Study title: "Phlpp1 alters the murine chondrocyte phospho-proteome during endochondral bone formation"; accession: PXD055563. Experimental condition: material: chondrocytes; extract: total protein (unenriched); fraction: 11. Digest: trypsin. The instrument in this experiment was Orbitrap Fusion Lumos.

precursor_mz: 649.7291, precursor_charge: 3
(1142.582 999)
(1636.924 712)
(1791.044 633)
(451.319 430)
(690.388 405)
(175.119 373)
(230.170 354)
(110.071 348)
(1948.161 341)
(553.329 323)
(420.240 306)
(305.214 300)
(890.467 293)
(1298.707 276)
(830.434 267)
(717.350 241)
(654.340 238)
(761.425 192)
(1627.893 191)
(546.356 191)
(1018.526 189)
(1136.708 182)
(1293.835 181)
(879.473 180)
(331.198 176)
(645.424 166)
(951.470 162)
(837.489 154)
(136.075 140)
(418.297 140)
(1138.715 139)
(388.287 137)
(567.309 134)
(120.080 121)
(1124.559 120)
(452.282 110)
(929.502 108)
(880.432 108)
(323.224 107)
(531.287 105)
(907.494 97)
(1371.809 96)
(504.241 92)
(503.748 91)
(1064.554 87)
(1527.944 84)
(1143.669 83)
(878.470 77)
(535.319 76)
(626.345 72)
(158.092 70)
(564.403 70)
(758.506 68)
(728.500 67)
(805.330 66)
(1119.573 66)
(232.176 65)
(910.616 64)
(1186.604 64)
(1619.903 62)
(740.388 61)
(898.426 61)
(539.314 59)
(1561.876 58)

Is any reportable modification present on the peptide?
Yes, it has a TMTpro tag on the N-terminus, a TMTpro tag on K8 and a TMTpro tag on K9.

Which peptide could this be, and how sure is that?
* [TMTpro]-DFSPEALK[TMTpro]K[TMTpro] (confidence 99%)

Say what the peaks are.
120.080	imm F
305.214	tag ion
420.240	b1
451.319	y1
539.314	a2
567.309	b2
626.345	a3
654.340	b3
880.432	b5
951.470	b6
1064.554	b7
1293.835	y6
1527.944	y8

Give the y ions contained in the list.
y1, y6 and y8.

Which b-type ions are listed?
b1, b2, b3, b5, b6 and b7.